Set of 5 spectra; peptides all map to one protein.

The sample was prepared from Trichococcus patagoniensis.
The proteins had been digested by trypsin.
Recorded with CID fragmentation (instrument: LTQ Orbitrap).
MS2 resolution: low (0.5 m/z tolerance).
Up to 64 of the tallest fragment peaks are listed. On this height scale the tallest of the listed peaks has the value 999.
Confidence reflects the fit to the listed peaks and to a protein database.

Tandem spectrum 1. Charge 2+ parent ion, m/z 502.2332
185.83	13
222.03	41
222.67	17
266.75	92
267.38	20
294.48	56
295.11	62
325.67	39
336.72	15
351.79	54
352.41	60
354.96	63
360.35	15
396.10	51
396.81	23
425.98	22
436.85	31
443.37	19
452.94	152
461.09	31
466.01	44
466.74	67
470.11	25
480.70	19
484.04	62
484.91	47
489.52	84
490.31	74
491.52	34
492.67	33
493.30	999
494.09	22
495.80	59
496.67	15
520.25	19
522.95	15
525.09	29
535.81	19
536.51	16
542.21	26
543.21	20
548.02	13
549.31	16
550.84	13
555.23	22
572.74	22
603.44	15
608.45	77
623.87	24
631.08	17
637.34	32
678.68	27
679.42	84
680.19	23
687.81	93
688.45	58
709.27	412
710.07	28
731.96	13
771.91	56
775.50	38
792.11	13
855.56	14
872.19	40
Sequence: MYTM[+15.9949]SNIK
Certainty: 0.95
Alternative assignments: n/a
Peak annotations: 493.30 -> parent-H2O^2+, 709.27 -> y6, 295.11 -> b2, 396.10 -> b3, 525.09 -> b4-H2O

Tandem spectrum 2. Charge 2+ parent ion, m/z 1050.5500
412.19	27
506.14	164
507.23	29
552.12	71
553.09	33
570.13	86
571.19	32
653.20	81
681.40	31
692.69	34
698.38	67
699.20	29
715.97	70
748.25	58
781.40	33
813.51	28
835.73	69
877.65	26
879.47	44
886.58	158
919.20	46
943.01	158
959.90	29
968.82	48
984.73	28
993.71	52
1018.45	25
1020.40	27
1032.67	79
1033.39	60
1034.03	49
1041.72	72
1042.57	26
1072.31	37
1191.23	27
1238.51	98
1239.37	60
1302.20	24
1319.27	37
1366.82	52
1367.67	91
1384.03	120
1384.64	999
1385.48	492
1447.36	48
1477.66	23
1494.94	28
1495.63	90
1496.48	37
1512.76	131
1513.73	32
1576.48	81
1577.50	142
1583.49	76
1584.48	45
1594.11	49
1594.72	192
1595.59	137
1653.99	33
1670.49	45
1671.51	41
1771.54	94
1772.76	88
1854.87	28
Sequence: NTITSAQPTNYQKFPYVK
Certainty: 0.99
Alternative assignments: n/a
Peak annotations: 1384.64 -> y11, 1385.48 -> y11 M+1, 1594.72 -> b14, 506.14 -> y4, 943.01 -> y16^2+, 886.58 -> y15^2+, 1577.50 -> b14-NH3, 1595.59 -> b14 M+1, 1512.76 -> y12, 1771.54 -> y15, 1367.67 -> y11-NH3, 1495.63 -> y12-NH3, 570.13 -> b6-H2O, 1576.48 -> b14-H2O, 653.20 -> y5, 835.73 -> y14^2+, 698.38 -> b7-H2O, 1496.48 -> y12-NH3 M+1, 1072.31 -> y8, 692.69 -> y11^2+, 781.40 -> y6, 1513.73 -> y12 M+1, 507.23 -> y4 M+1, 1854.87 -> b16, 1191.23 -> b11, 412.19 -> b4-H2O

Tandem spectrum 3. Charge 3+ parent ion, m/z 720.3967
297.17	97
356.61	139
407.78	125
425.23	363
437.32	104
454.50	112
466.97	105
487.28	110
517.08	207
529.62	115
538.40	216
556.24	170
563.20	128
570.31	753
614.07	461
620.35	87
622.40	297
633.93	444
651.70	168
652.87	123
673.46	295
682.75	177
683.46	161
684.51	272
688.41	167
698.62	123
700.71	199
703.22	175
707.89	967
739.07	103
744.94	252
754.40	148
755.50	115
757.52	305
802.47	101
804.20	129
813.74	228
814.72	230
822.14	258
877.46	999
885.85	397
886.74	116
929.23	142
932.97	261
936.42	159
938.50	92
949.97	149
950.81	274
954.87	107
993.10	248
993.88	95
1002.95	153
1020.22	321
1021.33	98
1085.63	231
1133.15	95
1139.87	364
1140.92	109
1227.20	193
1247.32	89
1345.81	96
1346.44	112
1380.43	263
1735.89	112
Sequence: IFKQEVGMSPIDYLIHIR
Certainty: 0.99
Alternative assignments: n/a
Peak annotations: 707.89 -> y12^2+, 570.31 -> y9^2+, 614.07 -> y10^2+, 633.93 -> y16^3+, 885.85 -> y15^2+, 1139.87 -> y9, 425.23 -> y3, 1020.22 -> b9, 757.52 -> y13^2+, 673.46 -> b12^2+, 822.14 -> y14^2+, 993.10 -> b17^2+, 538.40 -> y4, 682.75 -> y17^3+, 936.42 -> b16^2+, 949.97 -> y16^2+, 407.78 -> y6^2+, 1140.92 -> y9 M+1, 802.47 -> b7, 1021.33 -> b9 M+1, 1345.81 -> b12

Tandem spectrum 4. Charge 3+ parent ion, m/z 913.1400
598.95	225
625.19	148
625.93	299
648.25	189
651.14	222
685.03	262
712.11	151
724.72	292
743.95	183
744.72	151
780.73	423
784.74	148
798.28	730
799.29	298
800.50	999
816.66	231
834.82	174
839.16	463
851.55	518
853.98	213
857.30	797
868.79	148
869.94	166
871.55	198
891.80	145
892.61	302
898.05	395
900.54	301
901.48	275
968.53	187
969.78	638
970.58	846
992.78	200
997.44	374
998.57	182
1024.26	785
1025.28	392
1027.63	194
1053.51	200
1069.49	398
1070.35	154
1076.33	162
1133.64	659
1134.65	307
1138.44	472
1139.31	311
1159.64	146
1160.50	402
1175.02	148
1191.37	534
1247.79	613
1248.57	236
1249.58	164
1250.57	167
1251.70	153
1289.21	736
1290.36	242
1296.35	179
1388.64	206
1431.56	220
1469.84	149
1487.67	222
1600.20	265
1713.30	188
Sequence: LSKDQLILLNPNVEYYWDLTGDK
Certainty: 0.99
Alternative assignments: n/a
Peak annotations: 800.50 -> y13^2+, 970.58 -> y16^2+, 857.30 -> y14^2+, 1024.26 -> b9, 1289.21 -> y10, 798.28 -> b7, 1138.44 -> b10, 1160.50 -> y9, 1025.28 -> b9 M+1, 997.44 -> y8, 1139.31 -> b10 M+1, 799.29 -> b7 M+1, 724.72 -> b13^2+, 685.03 -> b6, 1290.36 -> y10 M+1, 1388.64 -> y11, 648.25 -> y6, 998.57 -> y8 M+1, 1296.35 -> b22^2+, 1159.64 -> b19^2+

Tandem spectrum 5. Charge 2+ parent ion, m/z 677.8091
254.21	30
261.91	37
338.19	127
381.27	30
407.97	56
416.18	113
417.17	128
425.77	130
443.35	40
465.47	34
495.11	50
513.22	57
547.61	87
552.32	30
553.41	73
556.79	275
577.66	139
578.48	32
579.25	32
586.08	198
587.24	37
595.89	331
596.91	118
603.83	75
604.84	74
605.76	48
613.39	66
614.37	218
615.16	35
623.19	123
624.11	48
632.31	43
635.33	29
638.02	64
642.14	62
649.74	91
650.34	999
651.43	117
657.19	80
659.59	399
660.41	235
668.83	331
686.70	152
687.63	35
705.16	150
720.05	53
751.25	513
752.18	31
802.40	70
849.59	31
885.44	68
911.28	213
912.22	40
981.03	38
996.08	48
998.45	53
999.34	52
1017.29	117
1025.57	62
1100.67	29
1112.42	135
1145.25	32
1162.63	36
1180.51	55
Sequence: ELSNC[+57.0215]TPSQYR
Certainty: 0.99
Alternative assignments: n/a
Peak annotations: 650.34 -> y5, 751.25 -> y6, 668.83 -> parent-H2O^2+, 556.79 -> y9^2+, 911.28 -> y7, 586.08 -> b5-H2O, 705.16 -> b6, 1112.42 -> y9, 338.19 -> y2, 1017.29 -> b9, 651.43 -> y5 M+1, 416.18 -> a4, 547.61 -> y9-H2O^2+, 513.22 -> y8^2+, 1180.51 -> b10, 632.31 -> y5-H2O, 912.22 -> y7 M+1, 752.18 -> y6 M+1

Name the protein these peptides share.
Helix-turn-helix protein (C8U37_104135, A0A2T5INV2).

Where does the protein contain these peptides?
MYTMSNIK (1-8), NTITSAQPTNYQKFPYVK (20-37), LSKDQLILLNPNVEYYWDLTGDK (57-79), IFKQEVGMSPIDYLIHIR (202-219), ELSNCTPSQYR (255-265).

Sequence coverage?
A total of 78 of 270 residues (29%).